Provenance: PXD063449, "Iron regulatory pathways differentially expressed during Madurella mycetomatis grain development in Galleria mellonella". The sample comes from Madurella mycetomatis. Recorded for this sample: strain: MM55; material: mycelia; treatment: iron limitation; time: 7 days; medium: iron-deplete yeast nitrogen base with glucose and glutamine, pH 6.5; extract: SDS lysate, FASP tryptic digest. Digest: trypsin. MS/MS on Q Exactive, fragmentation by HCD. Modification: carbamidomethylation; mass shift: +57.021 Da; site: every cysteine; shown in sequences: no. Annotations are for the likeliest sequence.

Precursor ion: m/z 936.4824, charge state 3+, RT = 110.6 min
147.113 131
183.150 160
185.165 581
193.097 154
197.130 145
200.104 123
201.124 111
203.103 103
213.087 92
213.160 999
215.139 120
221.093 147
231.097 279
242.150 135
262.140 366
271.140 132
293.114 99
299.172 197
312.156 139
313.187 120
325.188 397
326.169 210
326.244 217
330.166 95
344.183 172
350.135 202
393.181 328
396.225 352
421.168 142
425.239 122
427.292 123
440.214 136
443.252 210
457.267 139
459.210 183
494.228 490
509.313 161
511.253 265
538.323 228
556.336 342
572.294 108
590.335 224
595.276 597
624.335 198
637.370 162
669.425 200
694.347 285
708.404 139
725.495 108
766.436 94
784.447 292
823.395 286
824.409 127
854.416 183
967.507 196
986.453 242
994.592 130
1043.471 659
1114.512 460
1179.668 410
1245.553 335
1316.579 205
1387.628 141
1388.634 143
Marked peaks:
mz,ion
147.113,y1
262.140,y2
393.181,y3
494.228,y4
595.276,y5
694.347,y6
823.395,y7
986.453,y8
1043.471,y9
1114.512,y10
1245.553,y11
1316.579,y12
1387.628,y13
213.160,b2
326.244,b3
427.292,b4
556.336,b5
669.425,b6
784.447,b7
994.592,b9
1179.668,b11
538.323,b5-H2O
766.436,b7-H2O
185.165,a2
193.097,int GY-CO
197.130,int IT-H2O
200.104,int QA
201.124,int VT
203.103,int TT
213.087,int DP
215.139,int IT
221.093,int GY
231.097,int TE
242.150,int LQ
271.140,int QAA
293.114,int YE
299.172,int INA
312.156,int EVT-H2O
313.187,int ALQ
325.188,int PIN
326.169,int IDP
330.166,int EVT
344.183,int ITE
350.135,int GYE
396.225,int PINA
440.214,int DPIN
457.267,int LITE
459.210,int TEID
509.313,int PINAL
637.370,int PINALQ
1388.634,y13 13C
Call: VLITEIDPINALQAAMAGYEVTTMDK
Probability correct: 99%
Elemental formula: C123H203N29O41S2
Calculated monoisotopic mass: 2806.4133 Da
Precursor error: +4.3 ppm
Matched intensity: 85%
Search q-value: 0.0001
Source protein: Adenosylhomocysteinase (MMYC01_200897, A0A175WGQ4)
Position in protein: 242-267
Taxon: Madurella mycetomatis
Order not shown by the fragments: V1-L2, P8-I9, N10-A11, L12-Q13